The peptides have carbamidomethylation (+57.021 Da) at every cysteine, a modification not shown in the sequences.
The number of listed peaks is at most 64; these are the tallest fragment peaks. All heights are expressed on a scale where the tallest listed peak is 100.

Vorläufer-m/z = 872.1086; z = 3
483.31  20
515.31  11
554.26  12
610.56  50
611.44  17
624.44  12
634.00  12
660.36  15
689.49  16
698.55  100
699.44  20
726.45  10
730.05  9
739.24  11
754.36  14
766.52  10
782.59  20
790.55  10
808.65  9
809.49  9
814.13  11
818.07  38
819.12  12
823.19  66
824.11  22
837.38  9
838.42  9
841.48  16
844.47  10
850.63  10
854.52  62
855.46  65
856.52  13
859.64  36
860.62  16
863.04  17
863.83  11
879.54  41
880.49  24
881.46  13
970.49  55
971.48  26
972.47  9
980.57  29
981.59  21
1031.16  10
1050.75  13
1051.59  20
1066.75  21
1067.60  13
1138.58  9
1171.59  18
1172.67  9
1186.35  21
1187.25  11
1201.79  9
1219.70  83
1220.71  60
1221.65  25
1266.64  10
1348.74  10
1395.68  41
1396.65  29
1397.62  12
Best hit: SRAEAPAASEPAQEPAATPEVAPAAPK
Certainty: almost certain
Also possible: none
Mods: none; Chemical formula: C112H180N32O40; Calculated monoisotopic mass: 2613.3035 Da; Precursor mass error: +0.2 ppm; Explained intensity: 64%; Backbone bonds with an ion: 12 of 26; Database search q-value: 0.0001; Protein: Protein kinase domain-containing protein (CHLRE_03g164250v5, A0A2K3DWM0); Organism: Chlamydomonas reinhardtii; Order taken from the database: S1-A5, P6-A8, P11-A12, P15-A16, P19-V21, P23-K27
Fragment assignments:
mz,ion
483.31,y5
515.31,b5
554.26,y6
610.56,y13(2+)
634.00,b13(2+)
689.49,b14-18(2+)
698.55,b14(2+)
726.45,a8
739.24,y15(2+)
754.36,b8
782.59,b16(2+) or y8
818.07,b17(2+)
823.19,y17(2+)
841.48,b9
859.64,b18-18(2+)
879.54,y9
880.49,y9 isotope
970.49,b10
971.48,b10 isotope
980.57,y10
1031.16,b21(2+)
1050.75,y22(2+)
1051.59,y11
1066.75,b22(2+)
1138.58,b12
1186.35,y25(2+) or b25(2+)
1219.70,y13
1220.71,y13 isotope
1266.64,b13
1348.74,y14
1395.68,b14
1396.65,b14 isotope

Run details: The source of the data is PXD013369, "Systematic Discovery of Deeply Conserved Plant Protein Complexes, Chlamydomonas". Taxonomy: Chlamydomonas reinhardtii. Proteins were proteolysed with trypsin. Fragmentation type: CID. Fragment tolerance: 0.5 m/z.